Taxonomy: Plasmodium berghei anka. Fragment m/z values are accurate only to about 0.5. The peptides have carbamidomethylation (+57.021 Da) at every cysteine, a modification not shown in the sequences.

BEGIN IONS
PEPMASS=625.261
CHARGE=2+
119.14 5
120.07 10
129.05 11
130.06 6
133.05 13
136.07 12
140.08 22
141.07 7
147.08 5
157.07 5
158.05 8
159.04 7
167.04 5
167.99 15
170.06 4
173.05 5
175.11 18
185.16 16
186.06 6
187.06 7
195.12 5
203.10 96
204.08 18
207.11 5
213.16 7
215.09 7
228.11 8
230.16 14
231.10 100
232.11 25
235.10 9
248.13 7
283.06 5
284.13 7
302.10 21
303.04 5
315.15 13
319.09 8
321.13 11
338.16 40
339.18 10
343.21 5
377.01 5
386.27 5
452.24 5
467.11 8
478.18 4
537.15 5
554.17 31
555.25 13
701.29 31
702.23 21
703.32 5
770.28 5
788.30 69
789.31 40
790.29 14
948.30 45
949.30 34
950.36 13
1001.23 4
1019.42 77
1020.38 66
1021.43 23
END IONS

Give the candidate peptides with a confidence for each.
TEACSFSEYR [0.99]

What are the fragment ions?
120.07 is immonium F; 136.07 is immonium Y; 157.07 is y1-18; 158.05 is y1-17; 175.11 is y1; 203.10 is a2; 213.16 is b2-18; 231.10 is b2; 284.13 is b3-18; 302.10 is b3; 321.13 is y2-17; 338.16 is y2; 467.11 is y3; 537.15 is y4-17; 554.17 is y4; 555.25 is y4 13C; 701.29 is y5; 770.28 is y6-18; 788.30 is y6; 789.31 is y6 13C; 948.30 is y7; 949.30 is y7 13C; 1019.42 is y8

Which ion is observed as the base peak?
At m/z 231.10 the ion is b2, which denotes the first 2 residues (TE), charge 1+.

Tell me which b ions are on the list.
b2 and b3.

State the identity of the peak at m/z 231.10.
The peak at m/z 231.10 comes from b2, that is, the first 2 residues (TE), charge 1+.

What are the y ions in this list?
y1, y2, y3, y4, y5, y6, y7 and y8.